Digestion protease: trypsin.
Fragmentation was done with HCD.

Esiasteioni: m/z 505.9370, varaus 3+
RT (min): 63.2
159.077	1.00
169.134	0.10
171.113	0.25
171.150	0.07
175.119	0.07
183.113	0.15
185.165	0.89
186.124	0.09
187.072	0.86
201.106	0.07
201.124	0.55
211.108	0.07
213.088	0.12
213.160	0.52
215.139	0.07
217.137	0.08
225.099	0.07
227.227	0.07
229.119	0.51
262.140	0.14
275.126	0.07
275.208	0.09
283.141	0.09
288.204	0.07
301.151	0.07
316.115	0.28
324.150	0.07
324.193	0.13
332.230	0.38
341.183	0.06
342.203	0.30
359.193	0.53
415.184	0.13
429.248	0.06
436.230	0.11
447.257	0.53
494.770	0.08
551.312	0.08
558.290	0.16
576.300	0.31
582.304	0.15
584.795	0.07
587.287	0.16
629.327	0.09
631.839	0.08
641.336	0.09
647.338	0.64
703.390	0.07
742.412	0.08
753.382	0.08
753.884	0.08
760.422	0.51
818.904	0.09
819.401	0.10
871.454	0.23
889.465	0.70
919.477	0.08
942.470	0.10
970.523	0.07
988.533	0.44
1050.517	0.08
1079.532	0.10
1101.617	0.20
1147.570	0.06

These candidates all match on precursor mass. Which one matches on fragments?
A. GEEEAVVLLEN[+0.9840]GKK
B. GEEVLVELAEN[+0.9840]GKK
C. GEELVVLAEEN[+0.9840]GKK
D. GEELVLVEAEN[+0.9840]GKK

Option B. Counting the matched b and y ions gives 6 for A, 14 for B, 9 for C and 9 for D.

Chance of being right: 0.99
Labelled peaks: 159.08 -> a2 | 185.17 -> VL-28 internal | 186.12 -> GK internal | 187.07 -> b2 | 201.12 -> EV-28 internal | 211.11 -> EV-18 internal | 213.16 -> VL internal | 229.12 -> EV internal | 275.21 -> y2 | 301.15 -> N[+0.9840]GK internal | 316.12 -> b3 | 324.19 -> EVL-18 internal | 332.23 -> y3 | 342.20 -> EVL internal | 415.18 -> b4 | 429.25 -> y4-18 | 436.23 -> y8-18^2+ | 447.26 -> y4 | 494.77 -> y9^2+ | 551.31 -> y10^2+ | 558.29 -> y5-18 | 576.30 -> y5 | 629.33 -> y6-18 | 647.34 -> y6 | 742.41 -> y7-18 | 760.42 -> y7 | 871.45 -> y8-18 | 889.47 -> y8 | 970.52 -> y9-18 | 988.53 -> y9 | 1101.62 -> y10